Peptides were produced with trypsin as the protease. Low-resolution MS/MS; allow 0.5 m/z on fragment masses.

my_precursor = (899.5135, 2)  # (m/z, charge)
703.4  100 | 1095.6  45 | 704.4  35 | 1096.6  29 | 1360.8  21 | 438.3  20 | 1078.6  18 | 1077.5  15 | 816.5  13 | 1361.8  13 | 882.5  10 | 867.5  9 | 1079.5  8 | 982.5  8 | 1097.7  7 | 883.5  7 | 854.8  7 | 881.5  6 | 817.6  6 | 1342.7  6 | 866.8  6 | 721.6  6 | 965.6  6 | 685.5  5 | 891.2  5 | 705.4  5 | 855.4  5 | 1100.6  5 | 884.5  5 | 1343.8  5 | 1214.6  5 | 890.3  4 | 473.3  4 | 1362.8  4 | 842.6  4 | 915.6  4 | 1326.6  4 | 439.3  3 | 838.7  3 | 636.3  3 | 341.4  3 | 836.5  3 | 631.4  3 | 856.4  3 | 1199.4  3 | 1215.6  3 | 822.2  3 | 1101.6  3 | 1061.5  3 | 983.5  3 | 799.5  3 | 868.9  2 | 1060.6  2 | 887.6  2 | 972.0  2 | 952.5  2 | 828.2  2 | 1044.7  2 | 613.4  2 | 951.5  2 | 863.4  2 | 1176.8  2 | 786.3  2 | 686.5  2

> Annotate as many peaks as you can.
y3 +PPK (341.4), y7 (703.4), y8 +L (816.5), y9 +V (915.6), y11 +GQ (1100.6), y12 +N (1214.6), y14^2 +VQ (721.6), b9 (883.5), b10 +V (982.5), b11 +L (1095.6), b14 +PPA (1360.8), y7-H2O (685.5), y8-NH3 (799.5), b10-NH3 (965.6), b11-H2O (1077.5), b11-NH3 (1078.6), y4 or b5-H2O (438.3), y7 iso1 (704.4), y8 iso1 (817.6), b9 iso1 (884.5), b10 iso1 (983.5), b11-NH3 iso1 (1079.5), b11 iso1 (1096.6), y11 iso1 (1101.6), y12 iso1 (1215.6), b14 iso1 (1361.8)

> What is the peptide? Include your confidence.
GSIVVQNGQVLPPAPPPK
Estimated probability: 99%

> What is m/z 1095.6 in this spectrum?
The signal at m/z 1095.6 is annotated b11: the first 11 residues (GSIVVQNGQVL), charge 1+.

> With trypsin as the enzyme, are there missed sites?
Count: 0.

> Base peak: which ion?
That's y7 at m/z 703.4, in other words the last 7 residues (PPAPPPK), charge 1+.

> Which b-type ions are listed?
b9, b10, b11 and b14.